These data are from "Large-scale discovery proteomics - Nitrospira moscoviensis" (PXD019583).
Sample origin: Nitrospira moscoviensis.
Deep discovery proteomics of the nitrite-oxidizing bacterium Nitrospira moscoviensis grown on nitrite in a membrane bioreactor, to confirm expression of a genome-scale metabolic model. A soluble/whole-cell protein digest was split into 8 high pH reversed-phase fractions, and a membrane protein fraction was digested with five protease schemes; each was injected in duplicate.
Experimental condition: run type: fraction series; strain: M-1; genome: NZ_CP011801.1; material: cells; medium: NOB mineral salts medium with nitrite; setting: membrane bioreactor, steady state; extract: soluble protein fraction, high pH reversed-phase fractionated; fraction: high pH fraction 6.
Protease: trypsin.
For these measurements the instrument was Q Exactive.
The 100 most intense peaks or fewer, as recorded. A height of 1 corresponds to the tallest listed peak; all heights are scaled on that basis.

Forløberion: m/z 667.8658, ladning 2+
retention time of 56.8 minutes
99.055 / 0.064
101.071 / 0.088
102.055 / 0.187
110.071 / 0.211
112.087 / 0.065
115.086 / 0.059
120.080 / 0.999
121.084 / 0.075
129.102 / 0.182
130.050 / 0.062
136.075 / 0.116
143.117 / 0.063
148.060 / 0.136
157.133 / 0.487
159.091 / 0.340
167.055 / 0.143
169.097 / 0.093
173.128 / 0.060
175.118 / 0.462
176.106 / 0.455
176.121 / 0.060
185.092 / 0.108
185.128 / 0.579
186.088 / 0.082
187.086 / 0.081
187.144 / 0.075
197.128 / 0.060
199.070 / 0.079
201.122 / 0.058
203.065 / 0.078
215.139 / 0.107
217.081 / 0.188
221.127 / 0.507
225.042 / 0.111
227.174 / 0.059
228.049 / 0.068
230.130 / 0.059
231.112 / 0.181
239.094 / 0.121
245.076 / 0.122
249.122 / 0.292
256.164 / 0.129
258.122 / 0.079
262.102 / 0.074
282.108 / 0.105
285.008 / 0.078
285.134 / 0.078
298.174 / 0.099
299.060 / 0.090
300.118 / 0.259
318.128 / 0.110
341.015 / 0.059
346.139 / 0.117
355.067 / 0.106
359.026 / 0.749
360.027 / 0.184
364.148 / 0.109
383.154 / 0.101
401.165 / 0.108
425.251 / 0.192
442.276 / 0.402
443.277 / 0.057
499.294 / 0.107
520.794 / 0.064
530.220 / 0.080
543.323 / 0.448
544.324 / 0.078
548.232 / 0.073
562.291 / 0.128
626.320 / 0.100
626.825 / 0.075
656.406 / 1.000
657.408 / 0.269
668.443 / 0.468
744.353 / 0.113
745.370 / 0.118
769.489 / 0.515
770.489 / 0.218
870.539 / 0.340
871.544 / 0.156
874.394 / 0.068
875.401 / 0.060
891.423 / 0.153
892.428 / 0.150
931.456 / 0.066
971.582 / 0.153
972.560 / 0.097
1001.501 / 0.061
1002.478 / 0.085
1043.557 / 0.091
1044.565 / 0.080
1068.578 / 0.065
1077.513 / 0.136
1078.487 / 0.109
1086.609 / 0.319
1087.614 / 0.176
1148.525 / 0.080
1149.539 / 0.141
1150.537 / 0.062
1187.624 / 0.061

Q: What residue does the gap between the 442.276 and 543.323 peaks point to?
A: The two peaks differ by 101.047; this matches threonine (T), residue mass 101.048.

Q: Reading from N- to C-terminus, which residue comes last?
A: The residue is arginine (R).

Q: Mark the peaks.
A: 175.118: y1, 442.276: y4, 543.323: y5, 656.406: y6, 769.489: y7, 870.539: y8, 971.582: y9, 1086.609: y10, 249.122: b2, 364.148: b3, 425.251: y4-NH3, 231.112: b2-H2O, 346.139: b3-H2O, 548.232: b5-H2O, 221.127: a2, 300.118: int TDT-H2O, 318.128: int TDT, 112.087: imm(R-NH3), 120.080: imm(F), 121.084: imm(F) isotope, 176.121: y1 isotope, 443.277: y4 isotope, 544.324: y5 isotope, 657.408: y6 isotope, 770.489: y7 isotope, 871.544: y8 isotope, 1087.614: y10 isotope

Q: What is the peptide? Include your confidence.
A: FTDTTILTPAVR
ID confidence: 0.99